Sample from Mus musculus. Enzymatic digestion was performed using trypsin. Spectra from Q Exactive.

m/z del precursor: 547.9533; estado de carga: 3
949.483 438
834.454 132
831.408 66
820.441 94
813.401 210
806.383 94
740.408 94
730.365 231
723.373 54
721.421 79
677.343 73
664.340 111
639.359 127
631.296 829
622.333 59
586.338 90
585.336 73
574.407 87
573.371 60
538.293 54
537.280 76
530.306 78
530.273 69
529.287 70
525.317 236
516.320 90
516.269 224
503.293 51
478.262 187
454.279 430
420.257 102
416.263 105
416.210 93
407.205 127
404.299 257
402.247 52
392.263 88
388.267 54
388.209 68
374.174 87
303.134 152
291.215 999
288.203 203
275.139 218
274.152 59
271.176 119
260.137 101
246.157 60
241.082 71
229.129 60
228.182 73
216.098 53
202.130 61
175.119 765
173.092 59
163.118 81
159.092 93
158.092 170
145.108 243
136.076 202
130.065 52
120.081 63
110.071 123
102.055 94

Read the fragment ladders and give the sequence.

With a charge of 3+, the precursor at m/z 547.9533 amounts to 1640.838 Da as a neutral molecule.

y ladder from the C-terminus, baseline water + proton = 19.018:
y1 291.215: +272.197 = K(+144.10)
y2 454.279: +163.064 = Y
y3 525.317: +71.038 = A
y4 639.359: +114.042 = N
y5 740.408: +101.049 = T
Step from the final y ion to the whole peptide (MH+): 901.44 = residues not identified by this step

Stepping through the b ions from the N-terminus, beginning from a proton (1.007):
b1 202.130: +201.123 = G with the terminal +144.10
b2 388.209: +186.079 = W
b3 516.269: +128.060 = Q
b4 631.296: +115.027 = D
b5 730.365: +99.069 = V
b6 831.408: +101.043 = T

Joining the ladders at b 831.408 and y 740.408: 71.04 = A

Peptide matched to the spectrum: [iTRAQ4plex]-GWQDVTATNAYK[iTRAQ4plex], computed mass 1640.840 Da.

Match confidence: very high, 99%
Peak assignments: 136.076 is imm. Y | 145.108 is intact tag | 159.092 is imm. W | 173.092 is internal TA | 202.130 is b1 | 216.098 is internal TN | 291.215 is y1 | 388.209 is b2 | 454.279 is y2 | 516.269 is b3 | 525.317 is y3 | 622.333 is y4-NH3 | 631.296 is b4 | 639.359 is y4 | 723.373 is y5-NH3 | 730.365 is b5 | 740.408 is y5 | 813.401 is b6-H2O | 831.408 is b6